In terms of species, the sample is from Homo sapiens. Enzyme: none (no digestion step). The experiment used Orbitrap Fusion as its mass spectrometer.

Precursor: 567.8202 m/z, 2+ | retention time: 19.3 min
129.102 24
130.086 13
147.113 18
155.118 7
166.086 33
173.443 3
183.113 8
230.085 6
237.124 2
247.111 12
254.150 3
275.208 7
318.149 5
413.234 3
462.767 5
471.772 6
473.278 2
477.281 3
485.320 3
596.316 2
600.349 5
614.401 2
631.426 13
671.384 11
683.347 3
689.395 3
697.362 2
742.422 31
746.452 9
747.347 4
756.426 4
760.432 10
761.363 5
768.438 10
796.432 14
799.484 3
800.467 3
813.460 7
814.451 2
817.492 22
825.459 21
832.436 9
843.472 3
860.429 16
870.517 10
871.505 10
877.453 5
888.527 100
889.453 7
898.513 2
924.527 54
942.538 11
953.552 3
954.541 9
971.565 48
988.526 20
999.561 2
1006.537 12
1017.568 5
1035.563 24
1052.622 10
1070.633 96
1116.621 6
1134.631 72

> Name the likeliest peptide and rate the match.
VM[Oxidation]AADRSLKK - near certain

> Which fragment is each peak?
y1-H2O 129.102
y1-NH3 130.086
y1 147.113
b2-CH4SO 183.113
b2 247.111
b3-CH4SO 254.150
y2 275.208
b3 318.149
internal RSLK 485.320
b6-CH4SO 596.316
y5-NH3 614.401
y5 631.426
b7-CH4SO 683.347
y6 746.452
b7 747.347
b8-CH4SO 796.432
y7-H2O 799.484
y7-NH3 800.467
y7 817.492
a8 832.436
b8 860.429
y8-H2O 870.517
y8-NH3 871.505
y8 888.527
b9-CH4SO 924.527
y9-CH4SO 971.565
b9 988.526
y9 1035.563
parent 1134.631

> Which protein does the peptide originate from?
Testis-specific Y-encoded-like protein 1 (TSPYL1, Q9H0U9), residues 114 to 123.

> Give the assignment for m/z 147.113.
m/z 147.113 is due to y1, that is, the last residue (K), charge 1+.

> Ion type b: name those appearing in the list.
b2, b3, b7, b8 and b9.

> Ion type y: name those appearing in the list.
y1, y2, y5, y6, y7, y8 and y9.